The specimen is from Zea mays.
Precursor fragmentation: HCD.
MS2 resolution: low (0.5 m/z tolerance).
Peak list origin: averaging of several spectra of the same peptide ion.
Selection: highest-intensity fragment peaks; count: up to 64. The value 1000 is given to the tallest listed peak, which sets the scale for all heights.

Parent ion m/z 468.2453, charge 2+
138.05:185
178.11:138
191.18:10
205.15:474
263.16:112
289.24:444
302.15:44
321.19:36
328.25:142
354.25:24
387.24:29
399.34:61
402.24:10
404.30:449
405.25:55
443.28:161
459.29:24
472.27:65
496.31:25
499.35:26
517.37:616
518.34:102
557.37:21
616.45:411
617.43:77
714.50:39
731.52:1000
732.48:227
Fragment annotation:
289.24 → y3 +AAK
404.30 → y4 +D
517.37 → y5 +I
616.45 → y6 +V
731.52 → y7 +D
205.15 → b2 +GF
387.24 → y4-NH3
499.35 → y5-H2O
714.50 → y7-NH3
302.15 → b3-H2O
402.24 → b4-NH3
459.29 → precursor-H2O^2
405.25 → y4+i
518.34 → y5+i
617.43 → y6+i
732.48 → y7+i
Candidate peptides: {"GFDVIDAAK": "confident, 99%"}
PTMs: none
Molecular formula: C42H66N10O14
Monoisotopic mass: 934.4760 Da
Explained intensity: 80%
Bonds covered: 5 of 8
Taxon: Zea mays
Stretches of unproven order: G1-F2, A7-K9